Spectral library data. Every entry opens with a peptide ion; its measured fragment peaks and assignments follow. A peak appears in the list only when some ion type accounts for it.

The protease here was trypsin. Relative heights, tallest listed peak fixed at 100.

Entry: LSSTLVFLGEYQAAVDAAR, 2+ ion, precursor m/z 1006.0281
120.081 16 imm(F)
136.076 23 imm(Y)
175.119 23 y1
187.071 7 internal-GE
187.144 7 internal-TL-28
197.128 10 internal-TL-18
201.124 11 b2
213.160 9 internal-LV
215.139 11 internal-TL
242.151 7 internal-AAV
258.109 14 internal-DAA
284.162 6 internal-STL-18
302.173 6 internal-STL
314.207 11 internal-TLV
317.194 53 y3
371.192 31 b4-18
389.202 16 b4
432.218 8 y4
474.294 10 a5
484.277 7 b5-18
502.287 8 b5
531.294 6 y5
602.324 12 y6
673.361 11 y7
801.417 11 y8
964.483 31 y9
1093.528 13 y10
1150.549 100 y11
1263.635 48 y12
1410.703 76 y13
1509.777 36 y14
Estimated probability: 98%

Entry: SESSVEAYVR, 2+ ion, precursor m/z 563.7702
136.076 37 imm(Y)
175.119 46 y1
187.108 6 internal-SV
189.087 94 a2
199.072 11 b2-18
217.082 71 b2
286.103 13 b3-18
437.252 13 y3
508.290 35 y4
637.328 67 y5
736.399 29 y6
823.430 27 y7
910.464 100 y8
Estimated probability: 99%

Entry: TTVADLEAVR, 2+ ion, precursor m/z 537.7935
143.118 11 internal-VA-28
158.092 9 y1-17
171.113 12 internal-VA
173.129 29 internal-TV-28
175.107 46 a2
175.119 35 y1
183.113 5 internal-TV-18
185.092 58 b2-18
201.124 13 internal-TV
203.103 43 b2
257.161 4 y2-17
284.160 31 b3-18
286.141 8 internal-VAD
345.223 23 y3
429.195 6 internal-ADLE
474.268 15 y4
587.351 55 y5
702.378 45 y6
773.415 100 y7
872.483 60 y8
Estimated probability: 99%